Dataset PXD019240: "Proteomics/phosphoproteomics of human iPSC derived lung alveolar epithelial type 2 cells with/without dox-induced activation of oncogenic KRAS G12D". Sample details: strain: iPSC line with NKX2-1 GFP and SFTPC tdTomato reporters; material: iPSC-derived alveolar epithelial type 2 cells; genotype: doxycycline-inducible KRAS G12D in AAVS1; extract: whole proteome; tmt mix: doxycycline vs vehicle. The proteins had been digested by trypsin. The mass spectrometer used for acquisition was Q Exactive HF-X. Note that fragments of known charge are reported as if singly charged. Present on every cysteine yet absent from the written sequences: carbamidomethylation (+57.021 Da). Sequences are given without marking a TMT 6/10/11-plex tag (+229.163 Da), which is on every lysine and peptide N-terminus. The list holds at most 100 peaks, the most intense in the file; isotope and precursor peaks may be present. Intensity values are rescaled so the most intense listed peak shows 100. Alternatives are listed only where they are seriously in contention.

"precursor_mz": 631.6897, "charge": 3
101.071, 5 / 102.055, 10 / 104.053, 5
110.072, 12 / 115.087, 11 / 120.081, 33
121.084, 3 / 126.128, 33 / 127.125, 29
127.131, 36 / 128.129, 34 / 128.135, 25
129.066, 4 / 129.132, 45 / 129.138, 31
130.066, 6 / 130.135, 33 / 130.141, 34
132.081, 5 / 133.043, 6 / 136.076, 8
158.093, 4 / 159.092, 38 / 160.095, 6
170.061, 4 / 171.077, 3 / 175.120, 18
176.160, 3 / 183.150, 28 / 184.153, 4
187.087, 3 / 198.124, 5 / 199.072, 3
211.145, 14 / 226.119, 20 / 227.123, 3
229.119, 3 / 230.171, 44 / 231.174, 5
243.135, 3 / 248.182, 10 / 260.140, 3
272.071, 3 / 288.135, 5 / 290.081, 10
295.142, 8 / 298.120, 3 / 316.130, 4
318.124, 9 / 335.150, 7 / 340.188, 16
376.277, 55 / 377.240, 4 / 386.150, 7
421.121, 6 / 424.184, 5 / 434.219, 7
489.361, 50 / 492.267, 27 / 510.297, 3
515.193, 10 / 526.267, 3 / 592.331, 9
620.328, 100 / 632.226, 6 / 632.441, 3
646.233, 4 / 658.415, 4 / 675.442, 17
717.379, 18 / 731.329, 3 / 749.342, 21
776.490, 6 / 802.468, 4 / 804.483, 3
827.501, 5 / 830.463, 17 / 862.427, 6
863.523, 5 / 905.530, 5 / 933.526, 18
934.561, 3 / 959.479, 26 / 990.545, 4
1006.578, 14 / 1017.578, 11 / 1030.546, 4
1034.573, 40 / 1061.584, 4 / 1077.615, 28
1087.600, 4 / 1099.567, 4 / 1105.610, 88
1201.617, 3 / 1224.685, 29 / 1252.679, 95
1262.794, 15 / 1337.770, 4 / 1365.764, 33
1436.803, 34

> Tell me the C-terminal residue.
It is lysine (K).

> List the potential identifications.
- FDQPLEASTWLK (prob. 99%)

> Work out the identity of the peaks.
101.07	Imm-Q
102.06	Imm-E
120.08	Imm-F
121.08	Imm-F iso1
126.13	reporter
127.13	reporter
127.13	reporter
128.13	reporter
128.14	reporter
129.13	reporter
129.14	reporter
130.14	reporter
130.14	reporter
159.09	Imm-W
160.10	Imm-W iso1
230.17	tag ion
231.17	tag ion iso1
340.19	internal PLE
376.28	y1
377.24	b1
489.36	y2
492.27	b2
592.33	a3
620.33	b3
658.42	y3-NH3
675.44	y3
717.38	b4
776.49	y4
802.47	a5
830.46	b5
863.52	y5
934.56	y6
1030.55	b7
1099.57	b8-H2O

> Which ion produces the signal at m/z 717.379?
Ion: b4. m/z: 717.379. Corresponds to the first 4 residues (FDQP), charge 1+.

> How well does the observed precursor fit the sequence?
Expected m/z 631.6889; deviation +1.2 ppm.

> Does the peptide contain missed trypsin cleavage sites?
None.